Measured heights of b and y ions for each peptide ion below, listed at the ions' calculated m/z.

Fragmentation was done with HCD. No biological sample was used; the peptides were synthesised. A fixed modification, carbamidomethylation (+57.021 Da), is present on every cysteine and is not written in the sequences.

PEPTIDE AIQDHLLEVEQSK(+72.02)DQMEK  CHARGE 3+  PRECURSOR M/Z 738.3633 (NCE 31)
920.484/1000 <b8>;
937.430/662 <y7>;
650.281/469 <y5>;
678.357/450 <b6>;
147.113/426 <y1>;
1019.552/377 <b9>;
791.441/334 <b7>;
850.398/264 <y6>;
1065.488/242 <y8>;
276.155/213 <y2>;
407.196/205 <y3>;
535.254/205 <y4>;
1148.595/197 <b10>;
565.273/192 <b5>;
1194.531/179 <y9>;
185.128/171 <b2>;
469.218/103 <y7^2+>;
460.745/93 <b8^2+>;
510.280/78 <b9^2+>;
1276.653/66 <b11>;
1293.599/47 <y10>;
1363.685/45 <b12>;
425.702/43 <y6^2+>;
533.248/40 <y8^2+>;
682.346/40 <b12^2+>;
396.224/37 <b7^2+>;
313.187/33 <b3>;
428.214/29 <b4>;
574.801/22 <b10^2+>;
969.467/20 <b16^2+>;
339.682/19 <b6^2+>;
1033.989/16 <b17^2+>;
1422.642/15 <y11>;
782.404/13 <b13^2+>;
647.303/12 <y10^2+>;
1678.828/8 <b14>;
950.951/8 <y15^2+>;
283.140/7 <b5^2+>;
768.367/7 <y12^2+>;
1014.981/5 <y16^2+>;
903.947/4 <b15^2+>

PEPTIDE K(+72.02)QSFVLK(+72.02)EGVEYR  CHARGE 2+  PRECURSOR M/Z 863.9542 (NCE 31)
329.182/1000 <b2>;
1065.557/769 <y8>;
1398.726/705 <y11>;
952.473/574 <y7>;
752.357/455 <y6>;
1164.626/444 <y9>;
623.315/432 <y5>;
416.214/407 <b3>;
338.182/350 <y2>;
1311.694/281 <y10>;
467.225/205 <y3>;
563.282/196 <b4>;
175.119/183 <y1>;
662.351/124 <b5>;
1526.785/118 <y12>;
533.282/43 <y8^2+>;
566.293/27 <y4>;
388.221/9 <b6^2+>;
582.817/9 <y9^2+>;
1260.683/5 <b10>;
1161.615/4 <b9>;
1104.594/3 <b8>;
975.551/3 <b7>;
476.740/2 <y7^2+>

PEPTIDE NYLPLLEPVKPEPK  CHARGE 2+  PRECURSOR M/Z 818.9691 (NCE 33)
1246.741/1000 <y11>;
278.114/629 <b2>;
391.198/586 <b3>;
794.477/470 <y7>;
623.874/274 <y11^2+>;
244.166/265 <y2>;
470.261/248 <y4>;
1036.604/211 <y9>;
923.520/180 <y8>;
1149.688/96 <y10>;
598.356/88 <y5>;
147.113/76 <y1>;
1359.825/34 <y12>;
518.805/30 <y9^2+>;
680.416/24 <y12^2+>;
575.348/21 <y10^2+>

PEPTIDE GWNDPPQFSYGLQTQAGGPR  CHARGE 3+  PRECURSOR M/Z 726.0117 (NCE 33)
686.358/1000 <y7>;
814.417/826 <y8>;
984.522/636 <y10>;
229.130/573 <y5^2+>;
852.429/569 <y16^2+>;
244.108/555 <b2>;
457.252/547 <y5>;
386.215/463 <y4>;
175.119/386 <y1>;
1234.617/216 <y12>;
585.310/215 <y6>;
473.178/206 <b4>;
1147.585/196 <y11>;
927.501/189 <y9>;
942.410/146 <b8>;
1381.686/117 <y13>;
795.342/111 <b7>;
329.193/88 <y3>;
574.296/81 <y11^2+>;
358.151/76 <b3>;
272.172/75 <y2>;
1249.527/73 <b11>;
803.902/59 <y15^2+>;
1029.443/56 <b9>;
407.712/53 <y8^2+>;
464.254/47 <y9^2+>;
1606.797/42 <y15>

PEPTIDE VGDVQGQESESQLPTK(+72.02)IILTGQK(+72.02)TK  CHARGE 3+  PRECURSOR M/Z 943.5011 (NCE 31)
734.404/1000 <y6>;
157.097/807 <b2>;
736.440/778 <y12^2+>;
147.113/699 <y1>;
633.357/697 <y5>;
1073.656/644 <y9>;
813.374/494 <b8>;
847.488/416 <y7>;
960.572/411 <y8>;
878.423/392 <b16^2+>;
934.965/284 <b17^2+>;
448.277/255 <y3>;
248.160/241 <y2>;
371.193/241 <b4>;
1357.623/229 <b13>;
424.248/224 <y7^2+>;
1279.190/187 <y22^2+>;
556.273/160 <b6>;
1555.724/136 <b15>;
1471.873/82 <y12>;
537.332/43 <y9^2+>;
1273.773/38 <y10>;
1165.626/21 <y20^2+>;
1229.655/19 <y21^2+>

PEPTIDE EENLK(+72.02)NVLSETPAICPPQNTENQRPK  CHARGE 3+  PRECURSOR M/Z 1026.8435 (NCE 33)
1308.666/1000 <y11>;
654.836/725 <y11^2+>;
373.135/215 <b3>;
606.310/199 <y10^2+>;
899.447/195 <b7>;
1211.613/171 <y10>;
147.113/165 <y1>;
686.336/111 <b5>;
986.501/91 <y8>;
486.219/88 <b4>;
1329.653/87 <b11>;
259.092/65 <b2>;
244.166/64 <y2>;
925.963/58 <y16^2+>

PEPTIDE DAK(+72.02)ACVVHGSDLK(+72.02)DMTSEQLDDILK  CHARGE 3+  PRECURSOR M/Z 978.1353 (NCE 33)
387.187/1000 <b3>;
1060.552/657 <y9>;
1161.600/654 <y10>;
1407.667/404 <y12>;
603.335/292 <y5>;
260.197/275 <y2>;
488.308/270 <y4>;
716.419/269 <y6>;
973.520/266 <y8>;
458.225/255 <b4>;
844.477/246 <y7>;
1292.640/243 <y11>;
147.113/235 <y1>;
1010.472/147 <b9>;
373.281/137 <y3>;
1059.007/121 <y18^2+>;
187.071/112 <b2>;
1607.783/81 <y13>

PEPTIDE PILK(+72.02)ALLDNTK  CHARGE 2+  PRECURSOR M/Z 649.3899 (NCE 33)
211.144/1000 <b2>;
1087.636/965 <y9>;
774.436/859 <y7>;
974.552/684 <y8>;
703.398/352 <y6>;
590.314/331 <y5>;
362.203/314 <y3>;
324.228/302 <b3>;
477.230/299 <y4>;
524.344/238 <b4>;
147.113/224 <y1>;
1200.720/157 <y10>;
248.160/138 <y2>;
595.381/127 <b5>;
708.465/107 <b6>;
544.322/86 <y9^2+>;
936.576/54 <b8>;
487.779/42 <y8^2+>;
821.549/28 <b7>

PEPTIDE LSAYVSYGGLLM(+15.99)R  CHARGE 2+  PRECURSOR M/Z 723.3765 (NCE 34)
201.123/1000 <b2>;
912.461/828 <y8>;
175.119/545 <y1>;
1011.515/437 <b10>;
1011.529/437 <y9>;
662.365/383 <y6>;
825.429/298 <y7>;
272.160/177 <b3>;
1174.593/121 <y10>;
435.224/88 <b4>;
605.344/69 <y5>

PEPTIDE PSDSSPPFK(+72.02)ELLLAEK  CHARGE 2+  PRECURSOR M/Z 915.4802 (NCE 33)
1356.777/1000 <y11>;
678.892/731 <y11^2+>;
300.119/418 <b3>;
1259.725/309 <y10>;
185.092/189 <b2>;
347.193/175 <y3>;
387.151/170 <b4>;
474.183/168 <b5>;
460.277/158 <y4>;
147.113/127 <y1>;
630.366/113 <y10^2+>;
815.487/113 <y7>;
573.361/111 <y5>;
686.445/108 <y6>;
1144.516/84 <b10>;
1443.809/84 <y12>;
276.155/75 <y2>;
1015.603/75 <y8>;
1162.672/72 <y9>;
1257.600/63 <b11>;
1530.841/56 <y13>;
1732.900/44 <y15>;
571.236/44 <b6>;
1645.868/41 <y14>;
1370.684/39 <b12>;
1015.473/38 <b9>;
815.357/30 <b8>;
629.304/16 <b11^2+>;
1483.768/15 <b13>;
722.408/15 <y12^2+>;
572.761/13 <b10^2+>

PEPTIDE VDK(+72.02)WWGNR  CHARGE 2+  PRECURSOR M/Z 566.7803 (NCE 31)
718.342/1000 <y5>;
532.263/996 <y4>;
346.183/616 <y3>;
415.219/549 <b3>;
1033.485/387 <y7>;
918.458/372 <y6>;
175.119/174 <y1>;
215.103/160 <b2>;
459.733/121 <y6^2+>;
601.298/83 <b4>;
289.162/74 <y2>;
517.246/17 <y7^2+>;
787.377/13 <b5>

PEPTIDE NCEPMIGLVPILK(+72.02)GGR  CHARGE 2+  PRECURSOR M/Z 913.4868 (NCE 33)
1081.673/1000 <y10>;
812.499/887 <y7>;
1422.850/859 <y13>;
911.567/288 <y8>;
1194.757/225 <y11>;
175.119/217 <y1>;
1024.651/108 <y9>;
289.162/87 <y3>;
489.278/72 <y4>;
1325.797/66 <y12>;
1551.893/59 <y14>;
602.362/46 <y5>;
802.322/24 <b7>